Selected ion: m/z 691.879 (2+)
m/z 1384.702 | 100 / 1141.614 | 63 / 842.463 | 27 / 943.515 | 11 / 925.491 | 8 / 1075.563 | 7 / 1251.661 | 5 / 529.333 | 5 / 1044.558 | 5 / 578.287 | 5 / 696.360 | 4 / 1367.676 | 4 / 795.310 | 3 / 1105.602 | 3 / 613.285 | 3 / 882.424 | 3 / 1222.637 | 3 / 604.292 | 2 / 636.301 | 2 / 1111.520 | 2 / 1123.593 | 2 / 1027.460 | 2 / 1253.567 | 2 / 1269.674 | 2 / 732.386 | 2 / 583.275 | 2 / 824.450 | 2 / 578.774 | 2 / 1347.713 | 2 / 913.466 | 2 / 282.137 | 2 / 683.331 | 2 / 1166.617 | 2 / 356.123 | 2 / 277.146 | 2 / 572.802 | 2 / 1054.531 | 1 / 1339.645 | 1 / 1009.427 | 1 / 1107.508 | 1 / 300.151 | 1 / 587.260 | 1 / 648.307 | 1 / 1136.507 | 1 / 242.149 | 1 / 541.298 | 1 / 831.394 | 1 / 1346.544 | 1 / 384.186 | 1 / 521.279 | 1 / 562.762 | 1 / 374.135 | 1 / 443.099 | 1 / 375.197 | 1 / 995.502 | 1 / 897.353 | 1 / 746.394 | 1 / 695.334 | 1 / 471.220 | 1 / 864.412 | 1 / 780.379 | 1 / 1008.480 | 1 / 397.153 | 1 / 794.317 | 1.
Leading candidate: IQPTTPSEPTAIK
Assignment confidence: 99%
Molecular formula: C61H103N15O21 | Explained intensity: 42% | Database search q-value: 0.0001 | Source protein: Dystrophin (DMD, P11532) | Position in protein: 855-867 | Taxon: Homo sapiens | Measured neutral mass: 1381.743 Da | Order not shown by the fragments: P6-E8, P9-K13
Ions assigned:
  1141.614 y11
  842.463 y8
  943.515 y9
  925.491 y9-H2O
  1251.661 y12-H2O
  529.333 y5
  1044.558 y10
  613.285 internal PTTPSE
  1123.593 y11-H2O
  1269.674 y12
  583.275 internal PSEPTA
  824.450 y8-H2O
  242.149 b2
  541.298 b5

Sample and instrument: Organism(s): Homo sapiens. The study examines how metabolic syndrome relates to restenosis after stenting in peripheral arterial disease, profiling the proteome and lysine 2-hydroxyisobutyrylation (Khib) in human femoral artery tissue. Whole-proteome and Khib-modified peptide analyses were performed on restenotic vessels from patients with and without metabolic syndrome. Enzymatic digestion was performed using trypsin. Instrument | timsTOF Pro. Fragment m/z values are singly charged equivalents where a charge could be assigned, and as recorded otherwise.